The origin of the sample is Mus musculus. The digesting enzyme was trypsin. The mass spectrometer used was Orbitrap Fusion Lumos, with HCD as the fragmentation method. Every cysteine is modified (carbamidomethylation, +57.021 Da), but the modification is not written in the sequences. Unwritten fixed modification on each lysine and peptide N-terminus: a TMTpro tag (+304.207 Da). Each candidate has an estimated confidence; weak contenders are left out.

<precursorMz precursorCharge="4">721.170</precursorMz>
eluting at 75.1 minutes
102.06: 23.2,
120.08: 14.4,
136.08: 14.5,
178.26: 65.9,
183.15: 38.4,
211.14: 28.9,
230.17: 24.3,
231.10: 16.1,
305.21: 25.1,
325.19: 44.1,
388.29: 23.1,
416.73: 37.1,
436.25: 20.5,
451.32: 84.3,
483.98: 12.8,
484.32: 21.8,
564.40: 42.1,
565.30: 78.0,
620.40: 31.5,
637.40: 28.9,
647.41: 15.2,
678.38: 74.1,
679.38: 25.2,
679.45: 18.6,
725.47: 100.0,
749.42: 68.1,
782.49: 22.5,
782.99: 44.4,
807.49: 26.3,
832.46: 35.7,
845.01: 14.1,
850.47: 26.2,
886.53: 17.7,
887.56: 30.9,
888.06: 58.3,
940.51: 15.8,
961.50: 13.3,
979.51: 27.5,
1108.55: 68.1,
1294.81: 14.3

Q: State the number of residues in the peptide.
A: The peptide has 17 residues.

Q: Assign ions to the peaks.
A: 451.32 -> y1; 564.40 -> y2; 807.49 -> y4; 620.40 -> y5++; 725.47 -> y7++; 483.98 -> y7+++; 782.49 -> y8++; 887.56 -> y10++; 436.25 -> b1; 565.30 -> b2; 678.38 -> b3; 749.42 -> b4; 850.47 -> b5; 979.51 -> b6; 1108.55 -> b7; 832.46 -> b5-H2O; 961.50 -> b6-H2O; 183.15 -> internal PL-CO; 211.14 -> internal PL; 231.10 -> internal TE; 325.19 -> internal PLN; 886.53 -> internal PIKQD; 102.06 -> immonium E; 305.21 -> cleaved tag; 484.32 -> y7+++ 13C; 888.06 -> y10++ 13C

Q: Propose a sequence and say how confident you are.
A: MEIATEEPLNPIKQDIK 99%

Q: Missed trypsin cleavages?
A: Missed cleavages: 1; C-terminal to K13.

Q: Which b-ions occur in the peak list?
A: b1, b2, b3, b4, b5, b6 and b7.